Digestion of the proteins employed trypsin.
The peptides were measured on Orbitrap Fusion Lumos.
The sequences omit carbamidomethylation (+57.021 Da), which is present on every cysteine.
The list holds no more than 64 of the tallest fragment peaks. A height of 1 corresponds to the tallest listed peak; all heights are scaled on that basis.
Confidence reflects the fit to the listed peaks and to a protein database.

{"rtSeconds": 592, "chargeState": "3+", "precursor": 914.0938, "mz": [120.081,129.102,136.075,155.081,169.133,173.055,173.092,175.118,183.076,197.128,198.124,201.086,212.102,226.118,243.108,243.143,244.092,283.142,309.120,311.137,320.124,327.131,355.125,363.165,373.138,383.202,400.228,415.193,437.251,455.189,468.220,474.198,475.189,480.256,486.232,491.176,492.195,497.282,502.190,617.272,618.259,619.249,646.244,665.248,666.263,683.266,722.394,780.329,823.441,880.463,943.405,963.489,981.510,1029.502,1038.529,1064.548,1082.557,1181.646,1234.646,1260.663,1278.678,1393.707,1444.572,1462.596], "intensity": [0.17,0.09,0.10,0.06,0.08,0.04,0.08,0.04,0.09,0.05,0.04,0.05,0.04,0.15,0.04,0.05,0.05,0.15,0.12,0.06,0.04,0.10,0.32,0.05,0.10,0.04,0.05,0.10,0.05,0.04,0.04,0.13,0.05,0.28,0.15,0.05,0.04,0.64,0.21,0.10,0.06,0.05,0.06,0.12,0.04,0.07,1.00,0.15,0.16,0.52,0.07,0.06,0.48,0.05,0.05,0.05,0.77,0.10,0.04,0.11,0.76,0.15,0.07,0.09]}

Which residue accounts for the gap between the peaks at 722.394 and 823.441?
They sit 101.047 apart, and that matches threonine (T) (residue mass 101.048).

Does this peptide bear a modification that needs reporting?
No, none.

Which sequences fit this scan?
  EAGDFYYMAGNKDPVTTGTPQPPQR - secure

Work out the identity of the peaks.
120.08 → immonium F
136.08 → immonium Y
169.13 → int PV-28
173.06 → int GD
173.09 → a2
175.12 → y1
183.08 → b2-18
197.13 → int PV
198.12 → int PQ-28
201.09 → b2
226.12 → int PQ
243.11 → int AGN
243.14 → int NK
244.09 → int AGD
283.14 → int FY-28
311.14 → int FY
320.12 → int GDF
327.13 → int YY
355.13 → b4-18
373.14 → b4
383.20 → y3-17
400.23 → y3
415.19 → int GNKD
480.26 → y4-17
497.28 → y4
502.19 → b5-18
683.27 → b6
722.39 → y6
780.33 → b14^2+
823.44 → y7
880.46 → y8
981.51 → y9
1029.50 → y19^2+
1064.55 → y10-18
1082.56 → y10
1260.66 → y12-18
1278.68 → y12
1393.71 → y13
1444.57 → b13-18
1462.60 → b13

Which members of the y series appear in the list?
y1, y3, y4, y6, y7, y8, y9, y10, y12, y13 and y19.

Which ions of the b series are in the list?
b2, b4, b6, b13 and b14.